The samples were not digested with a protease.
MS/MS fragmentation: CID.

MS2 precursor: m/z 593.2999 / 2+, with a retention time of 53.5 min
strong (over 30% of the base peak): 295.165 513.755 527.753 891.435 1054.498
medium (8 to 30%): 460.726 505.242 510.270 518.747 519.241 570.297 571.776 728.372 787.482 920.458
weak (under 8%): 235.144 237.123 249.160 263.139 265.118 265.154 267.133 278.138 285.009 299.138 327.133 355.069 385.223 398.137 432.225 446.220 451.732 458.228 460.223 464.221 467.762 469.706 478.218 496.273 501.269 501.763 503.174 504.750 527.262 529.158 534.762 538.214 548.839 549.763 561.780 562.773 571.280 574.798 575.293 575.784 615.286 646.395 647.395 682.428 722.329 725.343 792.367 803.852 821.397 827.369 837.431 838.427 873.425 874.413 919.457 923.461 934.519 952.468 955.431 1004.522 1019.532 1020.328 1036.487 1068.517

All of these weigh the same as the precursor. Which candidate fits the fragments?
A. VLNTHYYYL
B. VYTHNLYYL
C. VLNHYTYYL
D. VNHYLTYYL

B
b and y ion matches: 7 for A, 10 for B, 8 for C and 7 for D.

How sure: high, 99%
Ions assigned:
295.165,y2
458.228,y3
923.461,y7
263.139,b2
615.286,b5
728.372,b6
891.435,b7
446.220,b7 2+
1054.498,b8
527.753,b8 2+
1068.517,y8-H2O
534.762,y8-H2O 2+
873.425,b7-H2O
874.413,b7-NH3
1036.487,b8-H2O
518.747,b8-H2O 2+
519.241,b8-NH3 2+
235.144,a2
237.123,internal YT-CO
265.118,internal YT
299.138,internal YY-CO
327.133,internal YY